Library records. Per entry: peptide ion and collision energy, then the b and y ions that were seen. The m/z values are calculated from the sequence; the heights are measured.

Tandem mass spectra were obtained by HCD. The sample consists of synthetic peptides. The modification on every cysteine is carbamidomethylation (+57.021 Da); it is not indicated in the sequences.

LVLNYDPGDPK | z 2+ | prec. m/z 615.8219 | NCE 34
> 147.113	10.9% "y1"
> 213.160	50.5% "b2"
> 244.166	68.7% "y2"
> 326.244	3.9% "b3"
> 359.193	3.6% "y3"
> 416.214	3.0% "y4"
> 440.287	0.9% "b4"
> 513.267	100.0% "y5"
> 628.294	9.2% "y6"
> 791.357	10.5% "y7"
> 905.400	14.6% "y8"
> 1018.484	20.9% "y9"
> 1117.552	0.8% "y10"

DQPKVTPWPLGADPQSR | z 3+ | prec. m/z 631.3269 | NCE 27
> 175.119	2.9% "y1"
> 244.093	32.6% "b2"
> 244.135	2.6% "y4++"
> 262.151	1.1% "y2"
> 301.648	0.9% "y5++"
> 383.708	6.0% "b7++"
> 390.210	0.8% "y3"
> 422.220	0.8% "y8++"
> 469.241	0.7% "b4"
> 470.746	100.0% "y9++"
> 476.748	8.6% "b8++"
> 487.262	60.5% "y4"
> 525.274	27.0% "b9++"
> 563.786	0.9% "y10++"
> 568.309	4.1% "b5"
> 581.816	4.0% "b10++"
> 602.289	12.1% "y5"
> 610.327	2.8% "b11++"
> 612.312	3.0% "y11++"
> 669.357	11.9% "b6"
> 673.326	11.8% "y6"
> 730.348	86.9% "y7"
> 766.409	4.7% "b7"
> 824.944	14.7% "y15++"
> 843.432	28.2% "y8"
> 940.485	39.2% "y9"
> 952.489	41.7% "b8"
> 1126.564	0.7% "y10"
> 1162.625	1.7% "b10"
> 1223.617	1.0% "y11"

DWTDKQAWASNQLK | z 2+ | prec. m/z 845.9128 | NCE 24
> 147.113	13.1% "y1"
> 260.197	13.9% "y2"
> 302.114	22.9% "b2"
> 388.255	4.2% "y3"
> 403.161	10.2% "b3"
> 502.298	11.4% "y4"
> 518.188	9.7% "b4"
> 587.322	29.4% "y10++"
> 589.330	31.2% "y5"
> 644.836	16.3% "y11++"
> 646.283	9.0% "b5"
> 660.367	46.7% "y6"
> 695.360	52.9% "y12++"
> 716.318	19.4% "b12++"
> 772.860	9.6% "b13++"
> 774.342	27.3% "b6"
> 788.399	100.0% "y13++"
> 917.484	52.2% "y8"
> 1031.458	20.5% "b8"
> 1045.542	50.8% "y9"
> 1102.495	17.3% "b9"
> 1173.637	13.1% "y10"
> 1189.527	2.9% "b10"
> 1288.664	8.2% "y11"
> 1389.712	8.8% "y12"
> 1431.629	3.1% "b12"

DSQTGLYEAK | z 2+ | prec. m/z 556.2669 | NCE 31
> 147.113	52.5% "y1"
> 203.066	24.8% "b2"
> 218.150	53.9% "y2"
> 331.125	8.6% "b3"
> 347.193	17.0% "y3"
> 432.173	6.3% "b4"
> 510.256	45.4% "y4"
> 623.340	13.2% "y5"
> 680.361	81.4% "y6"
> 781.409	100.0% "y7"
> 909.468	15.2% "y8"
> 996.500	8.9% "y9"

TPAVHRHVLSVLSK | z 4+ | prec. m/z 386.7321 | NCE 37
> 147.113	78.3% "y1"
> 199.108	19.2% "b2"
> 234.145	100.0% "y2"
> 270.145	8.7% "b3"
> 347.229	48.3% "y3"
> 369.213	4.8% "b4"
> 400.220	20.7% "b7++"
> 506.272	16.3% "b5"
> 533.329	25.0% "y5"
> 646.413	6.3% "y6"
> 673.407	8.5% "y12++"
> 799.432	7.0% "b7"

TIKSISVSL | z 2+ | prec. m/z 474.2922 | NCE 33
> 132.102	76.6% "y1"
> 215.139	10.1% "b2"
> 219.134	100.0% "y2"
> 408.745	5.7% "b8++"
> 430.266	9.1% "b4"
> 630.382	16.9% "b6"
> 729.451	11.6% "b7"
> 733.445	13.5% "y7"
> 816.483	5.2% "b8"

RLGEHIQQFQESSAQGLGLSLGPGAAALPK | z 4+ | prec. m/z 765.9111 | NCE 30
> 147.113	20.2% "y1"
> 244.166	47.4% "y2"
> 270.192	3.8% "b2"
> 297.161	6.8% "b5++"
> 357.250	13.2% "y3"
> 362.721	38.0% "y8++"
> 391.232	10.0% "y9++"
> 481.762	7.0% "b8++"
> 485.244	6.5% "b12+++"
> 499.324	9.1% "y5"
> 555.296	15.0% "b9++"
> 593.315	9.1% "b5"
> 599.627	27.6% "b16+++"
> 619.325	20.6% "b10++"
> 627.382	6.1% "y7"
> 637.322	11.8% "b17+++"
> 656.329	17.4% "b18+++"
> 683.847	15.4% "b11++"
> 706.399	12.5% "b6"
> 723.035	6.1% "b20+++"
> 724.435	64.4% "y8"
> 727.363	18.2% "b12++"
> 770.879	13.6% "b13++"
> 781.457	100.0% "y9"
> 806.397	19.9% "b14++"
> 834.458	10.9% "b7"
> 870.427	33.4% "b15++"
> 878.453	7.7% "b26+++"
> 894.541	16.1% "y10"
> 898.937	58.3% "b16++"
> 955.479	25.4% "b17++"
> 962.517	12.4% "b8"
> 981.573	27.6% "y11"
> 983.990	58.1% "b18++"
> 1040.532	11.7% "b19++"
> 1084.048	11.2% "b20++"
> 1151.678	12.9% "y13"
> 1169.101	7.6% "b22++"